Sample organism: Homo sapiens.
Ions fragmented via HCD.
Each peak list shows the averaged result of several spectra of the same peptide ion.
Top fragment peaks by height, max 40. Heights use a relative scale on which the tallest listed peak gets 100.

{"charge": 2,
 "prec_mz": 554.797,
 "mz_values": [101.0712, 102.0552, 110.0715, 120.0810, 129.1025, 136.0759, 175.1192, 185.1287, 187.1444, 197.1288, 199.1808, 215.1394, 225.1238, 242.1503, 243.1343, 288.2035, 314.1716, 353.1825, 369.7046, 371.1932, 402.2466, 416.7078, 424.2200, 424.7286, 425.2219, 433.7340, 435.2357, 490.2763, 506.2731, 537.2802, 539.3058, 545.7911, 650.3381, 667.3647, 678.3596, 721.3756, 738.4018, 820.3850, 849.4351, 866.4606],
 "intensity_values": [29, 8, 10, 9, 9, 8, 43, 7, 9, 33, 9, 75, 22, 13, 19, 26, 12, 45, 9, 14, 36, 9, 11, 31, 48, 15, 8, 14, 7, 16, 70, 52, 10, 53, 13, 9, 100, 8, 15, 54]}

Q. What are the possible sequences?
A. ELQAQHNLR (firm)

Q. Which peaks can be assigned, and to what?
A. 101.0712 -> Imm-Q, 102.0552 -> a(1), 110.0715 -> Imm-H, 175.1192 -> y(1), 215.1394 -> a(2), 225.1238 -> b(2)-H2O, 242.1503 -> internal-LQ, 243.1343 -> b(2), 288.2035 -> y(2), 353.1825 -> b(3)-H2O, 369.7046 -> y(6) 2+, 371.1932 -> b(3), 402.2466 -> y(3), 424.2200 -> b(4)-H2O, 425.2219 -> y(7)-NH3 2+, 433.7340 -> y(7) 2+, 490.2763 -> y(8) 2+, 539.3058 -> y(4), 545.7911 -> parent-H2O 2+, 650.3381 -> y(5)-NH3, 667.3647 -> y(5), 721.3756 -> y(6)-NH3, 738.4018 -> y(6), 849.4351 -> y(7)-NH3, 866.4606 -> y(7)

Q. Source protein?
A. Keratin, type I cuticular Ha1 (KRT31, Q15323), residues 285 to 293; number of other genes with the same peptide: 3.